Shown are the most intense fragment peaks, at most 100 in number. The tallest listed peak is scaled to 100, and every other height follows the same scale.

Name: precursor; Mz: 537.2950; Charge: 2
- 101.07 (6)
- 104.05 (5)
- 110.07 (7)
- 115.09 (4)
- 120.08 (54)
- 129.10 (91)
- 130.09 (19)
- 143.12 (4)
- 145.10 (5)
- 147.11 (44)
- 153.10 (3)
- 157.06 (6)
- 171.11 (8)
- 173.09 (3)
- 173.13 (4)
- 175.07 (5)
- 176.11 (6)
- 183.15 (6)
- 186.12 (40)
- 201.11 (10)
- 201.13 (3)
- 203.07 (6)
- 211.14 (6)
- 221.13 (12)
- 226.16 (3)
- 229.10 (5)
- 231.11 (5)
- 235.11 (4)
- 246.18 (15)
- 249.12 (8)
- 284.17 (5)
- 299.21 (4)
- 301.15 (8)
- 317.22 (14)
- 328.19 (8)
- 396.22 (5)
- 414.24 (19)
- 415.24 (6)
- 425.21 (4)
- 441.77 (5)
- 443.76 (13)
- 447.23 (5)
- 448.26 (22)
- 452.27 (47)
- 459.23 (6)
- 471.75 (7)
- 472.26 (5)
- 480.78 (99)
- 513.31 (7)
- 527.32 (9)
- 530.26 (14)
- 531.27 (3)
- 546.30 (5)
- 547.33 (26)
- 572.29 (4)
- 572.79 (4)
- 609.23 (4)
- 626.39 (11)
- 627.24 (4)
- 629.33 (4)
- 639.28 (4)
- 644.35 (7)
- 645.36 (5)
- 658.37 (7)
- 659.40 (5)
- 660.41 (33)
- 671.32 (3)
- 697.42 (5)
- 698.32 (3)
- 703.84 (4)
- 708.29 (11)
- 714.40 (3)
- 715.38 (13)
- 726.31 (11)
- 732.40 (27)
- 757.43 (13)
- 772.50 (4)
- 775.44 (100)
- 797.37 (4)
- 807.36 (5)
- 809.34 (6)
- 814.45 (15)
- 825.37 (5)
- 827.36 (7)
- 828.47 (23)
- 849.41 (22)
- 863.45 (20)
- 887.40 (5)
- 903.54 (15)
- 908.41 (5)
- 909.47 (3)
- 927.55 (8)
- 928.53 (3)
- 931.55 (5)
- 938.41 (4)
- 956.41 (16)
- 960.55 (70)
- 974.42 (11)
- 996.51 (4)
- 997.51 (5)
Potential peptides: {"IPMSVVYHK": "90%"}
PTMs: none; Chemical formula: C50H80N12O12S; Theoretical neutral mass: 1072.5739 Da; Mass error: +1.4 ppm; Intensity explained: 21%; Bonds covered: 6 of 8; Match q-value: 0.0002; From protein: Proline-specific endopeptidase (Celly_2720, F0RAH4); Species: Cellulophaga lytica
Interpreted peaks:
129.10	y1-H2O
147.11	y1
732.40	y6
863.45	y7
130.09	y1-NH3
715.38	y6-NH3
471.75	y8-H2O++
110.07	imm. H
211.14	b2
183.15	a2
104.05	imm. M
284.17	y2
447.23	y3
546.30	y4
909.47	b8-H2O
714.40	y6-H2O
Probable second peptide in the scan: IGKDIVMAVK (2+, m/z 537.32): b2 171.11, y2 246.18, b3 299.21, y3 317.22, b4 414.24, y4 448.26, b5 527.32, y5 547.33, b6 626.39, y6 660.41, b7 757.43, y7 775.44, b8 828.47, y8 903.54, y9 960.55

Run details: The study's record names Cellulophaga lytica and Pseudosulfitobacter pseudonitzschiae. Sample details: material: cells from agar colonies; medium: RMAR agar (1.2% agar). Enzyme used for proteolysis: trypsin. Instrument: Orbitrap Exploris 480; fragmentation: HCD.